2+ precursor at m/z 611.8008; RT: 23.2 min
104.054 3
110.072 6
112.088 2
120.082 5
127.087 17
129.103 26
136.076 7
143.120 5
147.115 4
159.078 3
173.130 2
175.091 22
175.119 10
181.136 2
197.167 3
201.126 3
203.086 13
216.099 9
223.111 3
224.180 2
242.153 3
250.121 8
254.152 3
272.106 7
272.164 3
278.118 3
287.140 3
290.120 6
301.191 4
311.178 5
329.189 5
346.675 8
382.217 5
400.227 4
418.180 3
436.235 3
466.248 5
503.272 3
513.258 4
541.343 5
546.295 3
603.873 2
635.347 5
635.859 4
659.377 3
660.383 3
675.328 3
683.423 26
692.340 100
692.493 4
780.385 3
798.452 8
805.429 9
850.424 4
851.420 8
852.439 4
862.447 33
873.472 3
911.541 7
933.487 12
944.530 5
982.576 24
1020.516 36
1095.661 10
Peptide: AMSAGLPESFGR
How sure: firm, 99%
Next best: -
PTMs: none; Precursor mass error: +4.8 ppm; Matched intensity: 53%; Organism: Acididesulfobacillus acetoxydans; Precursor neutral mass: 1221.587 Da; Residues the ladder does not order: A1-M2, P7-E8, S9-G11
Assigned peaks:
- immonium M, 104.054
- immonium R-NH3, 112.088
- immonium F, 120.082
- int. SA, 159.078
- a2, 175.091
- y1, 175.119
- b2, 203.086
- int. SAG, 216.099
- int. AGL, 242.153
- b3-H2O, 272.106
- b3, 290.120
- y6 2+, 346.675
- b5, 418.180
- y4, 466.248
- b6-H2O, 513.258
- y6-NH3, 675.328
- y6, 692.340
- y7, 805.429
- y8, 862.447
- y9, 933.487
- y10, 1020.516
Likely also present: KLALDPNLIAR (2+), giving y6 683.423, y7 798.452, y8 911.541, y9 982.576, y10 1095.661

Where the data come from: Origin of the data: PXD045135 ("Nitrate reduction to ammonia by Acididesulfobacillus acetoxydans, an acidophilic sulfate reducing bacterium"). The sample originates from Acididesulfobacillus acetoxydans. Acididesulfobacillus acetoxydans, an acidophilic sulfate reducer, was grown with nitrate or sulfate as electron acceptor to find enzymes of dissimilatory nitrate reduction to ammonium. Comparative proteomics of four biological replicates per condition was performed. The sample: strain: DSM 29876; material: cells; medium: anoxic basal medium with glycerol and yeast extract; time: mid-exponential phase; treatment: nitrate as electron acceptor (20 mM nitrate). Proteins were digested with trypsin. Spectra were acquired by HCD fragmentation; the instrument was Orbitrap Exploris 480.